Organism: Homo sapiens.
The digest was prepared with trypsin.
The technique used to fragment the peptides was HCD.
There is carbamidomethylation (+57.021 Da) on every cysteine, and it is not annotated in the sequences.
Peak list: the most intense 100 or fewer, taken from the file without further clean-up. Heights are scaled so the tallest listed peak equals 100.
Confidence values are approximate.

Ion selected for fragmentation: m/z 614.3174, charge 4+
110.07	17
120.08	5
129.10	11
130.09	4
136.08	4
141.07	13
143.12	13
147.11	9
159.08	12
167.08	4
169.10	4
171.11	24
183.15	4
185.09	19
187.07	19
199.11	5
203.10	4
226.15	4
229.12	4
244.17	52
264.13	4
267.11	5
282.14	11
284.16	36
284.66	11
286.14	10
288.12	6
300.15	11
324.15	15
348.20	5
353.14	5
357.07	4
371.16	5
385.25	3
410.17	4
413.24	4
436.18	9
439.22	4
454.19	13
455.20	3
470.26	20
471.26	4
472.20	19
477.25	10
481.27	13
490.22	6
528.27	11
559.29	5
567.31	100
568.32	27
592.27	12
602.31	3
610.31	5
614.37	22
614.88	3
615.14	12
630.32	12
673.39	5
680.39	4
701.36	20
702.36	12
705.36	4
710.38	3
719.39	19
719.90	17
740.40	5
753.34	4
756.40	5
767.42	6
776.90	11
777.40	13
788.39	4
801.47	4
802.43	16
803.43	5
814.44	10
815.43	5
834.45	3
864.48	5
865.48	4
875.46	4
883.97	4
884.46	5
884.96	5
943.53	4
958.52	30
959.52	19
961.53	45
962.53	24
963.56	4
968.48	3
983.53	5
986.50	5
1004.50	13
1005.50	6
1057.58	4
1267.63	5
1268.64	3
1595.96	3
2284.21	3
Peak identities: 147.11 y(1) +K; 244.17 y(2) +P; 470.26 y(4) +PE; 567.31 y(5) +P; 284.16 y(5)^2+; 680.39 y(6) +L; 767.42 y(7) +S; 864.48 y(8) +P; 961.53 y(9) +P; 481.27 y(9)^2+; 719.39 y(13)^2+; 776.90 y(14)^2+ +D; 883.97 y(16)^2+ +TI; 187.07 b(2) +AD; 288.12 b(3) +T; 490.22 b(5) +TT; 129.10 y(1)-H2O; 130.09 y(1)-NH3; 226.15 y(2)-H2O; 943.53 y(9)-H2O; 710.38 y(13)-H2O^2+; 875.46 y(16)-NH3^2+; 371.16 b(4)-H2O; 472.20 b(5)-H2O; 159.08 a(2); 167.08 int PS-H2O; 171.11 int TP-CO; 185.09 int PS; 199.11 int TP; 203.10 int TT; 229.12 int ID; 264.13 int PPS-H2O; 267.11 int HE; 282.14 int PPS; 300.15 int TTP; 324.15 int EPP; 348.20 int PIH; 413.24 int PTTI; 477.25 int PIHE; 528.27 int PTTID; 110.07 imm H; 284.66 y(5)^2+ isotope; 568.32 y(5) isotope; 719.90 y(13)^2+ isotope; 777.40 y(14)^2+ isotope; 865.48 y(8) isotope; 962.53 y(9) isotope
Leading candidate: ADTTTPTTIDPIHEPPSLPPEPK (99%)
PTMs: none
Precursor mass error: +3.2 ppm
Source protein: Bromodomain-containing protein 4 (BRD4, O60885)
Residues: 292-314